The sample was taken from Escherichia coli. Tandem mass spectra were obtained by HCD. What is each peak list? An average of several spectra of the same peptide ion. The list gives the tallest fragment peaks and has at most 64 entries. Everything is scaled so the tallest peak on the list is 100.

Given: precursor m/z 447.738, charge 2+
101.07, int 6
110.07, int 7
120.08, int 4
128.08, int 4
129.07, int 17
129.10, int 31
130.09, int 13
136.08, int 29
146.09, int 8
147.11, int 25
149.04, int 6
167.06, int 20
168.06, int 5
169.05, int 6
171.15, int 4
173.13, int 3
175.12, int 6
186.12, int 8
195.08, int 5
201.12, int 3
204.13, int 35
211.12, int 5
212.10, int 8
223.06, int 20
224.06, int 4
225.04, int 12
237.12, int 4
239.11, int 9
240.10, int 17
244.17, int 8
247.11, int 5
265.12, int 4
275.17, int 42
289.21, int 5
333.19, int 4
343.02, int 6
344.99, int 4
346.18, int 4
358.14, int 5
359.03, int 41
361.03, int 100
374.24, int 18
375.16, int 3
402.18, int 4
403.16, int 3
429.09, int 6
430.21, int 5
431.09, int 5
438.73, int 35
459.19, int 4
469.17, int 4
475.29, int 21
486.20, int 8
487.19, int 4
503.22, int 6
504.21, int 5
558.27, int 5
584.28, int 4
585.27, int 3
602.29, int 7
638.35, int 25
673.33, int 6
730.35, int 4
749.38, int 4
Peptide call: QQYTVAGK
Chance of being right: 99%
Mods: none
Calculated mass: 893.4607 Da
Explained intensity: 53%
Backbone bonds with an ion: 6 of 7
From protein: Trimethylamine-N-oxide reductase 1 (torA, P33225)
Order not fixed by the main ion series: none
Fragment assignments: [(147.11, "y1"), (204.13, "y2"), (275.17, "y3"), (374.24, "y4"), (475.29, "y5"), (638.35, "y6"), (129.10, "y1-18"), (130.09, "y1-17"), (186.12, "y2-18"), (749.38, "y7-17"), (239.11, "b2-18"), (240.10, "b2-17"), (402.18, "b3-18"), (403.16, "b3-17"), (503.22, "b4-18"), (504.21, "b4-17"), (602.29, "b5-18"), (673.33, "b6-18"), (730.35, "b7-18"), (101.07, "a1"), (438.73, "parent-18^2+"), (129.07, "int AG"), (173.13, "int TV-28"), (201.12, "int TV"), (237.12, "int YT-28"), (247.11, "int YT-18"), (265.12, "int YT"), (136.08, "immonium Y")]